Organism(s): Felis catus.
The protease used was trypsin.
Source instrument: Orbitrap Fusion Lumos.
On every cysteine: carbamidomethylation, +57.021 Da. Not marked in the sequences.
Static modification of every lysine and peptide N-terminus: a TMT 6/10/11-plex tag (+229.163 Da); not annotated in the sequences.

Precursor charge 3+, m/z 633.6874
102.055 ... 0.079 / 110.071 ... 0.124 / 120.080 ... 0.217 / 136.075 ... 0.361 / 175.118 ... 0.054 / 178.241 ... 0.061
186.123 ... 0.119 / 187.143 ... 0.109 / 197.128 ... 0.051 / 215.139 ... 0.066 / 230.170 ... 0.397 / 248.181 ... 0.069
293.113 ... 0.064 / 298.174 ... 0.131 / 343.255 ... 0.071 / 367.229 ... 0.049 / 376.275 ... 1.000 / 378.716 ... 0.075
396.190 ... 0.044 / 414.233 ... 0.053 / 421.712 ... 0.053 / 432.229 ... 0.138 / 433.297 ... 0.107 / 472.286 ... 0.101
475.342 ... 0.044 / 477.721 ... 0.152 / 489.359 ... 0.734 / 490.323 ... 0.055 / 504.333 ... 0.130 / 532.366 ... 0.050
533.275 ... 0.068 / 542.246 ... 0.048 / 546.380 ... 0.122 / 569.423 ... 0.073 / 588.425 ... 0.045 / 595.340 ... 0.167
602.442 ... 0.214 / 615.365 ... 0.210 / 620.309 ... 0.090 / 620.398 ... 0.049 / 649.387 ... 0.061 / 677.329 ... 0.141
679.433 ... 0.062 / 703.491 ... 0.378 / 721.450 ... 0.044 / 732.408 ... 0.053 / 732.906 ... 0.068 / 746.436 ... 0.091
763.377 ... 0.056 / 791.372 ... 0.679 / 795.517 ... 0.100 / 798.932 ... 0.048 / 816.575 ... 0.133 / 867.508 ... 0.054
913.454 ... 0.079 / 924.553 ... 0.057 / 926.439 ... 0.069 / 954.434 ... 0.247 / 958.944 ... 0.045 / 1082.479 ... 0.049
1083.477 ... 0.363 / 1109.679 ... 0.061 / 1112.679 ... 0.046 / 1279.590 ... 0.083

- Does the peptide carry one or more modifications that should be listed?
  No reportable modification.

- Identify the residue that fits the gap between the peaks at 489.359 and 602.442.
  Gap: 113.083 | Match: leucine or isoleucine (L/I) | Residue mass: 113.084

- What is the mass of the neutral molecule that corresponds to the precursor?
  (m/z − 1.00728) × 3 = 1898.040 Da.

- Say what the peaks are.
  y1+ +K (376.275) | y2+ +L (489.359) | y3+ +L (602.442) | y4+ +T (703.491) | y5+ +I (816.575) | b2+ +SD (432.229) | b3+ +T (533.275) | b4+ +S (620.309) | b5+ +G (677.329) | b6+ +N (791.372) | b7+ +Y (954.434) | b8+ +E (1083.477) | b10-H2O+ (1279.590) | a6+ (763.377) | a7+ (926.439) | IT-CO internal (187.143) | IT-H2O internal (197.128) | IT internal (215.139) | YE internal (293.113) | E immonium (102.055) | Y immonium (136.075) | intact tag (230.170)

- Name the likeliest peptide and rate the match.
  #1 SDTSGNYEITLLK: high

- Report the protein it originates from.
  Annexin (ANXA3, A0ABI7Z9A7), residues 451 to 463.

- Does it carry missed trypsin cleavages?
  Missed sites: 0.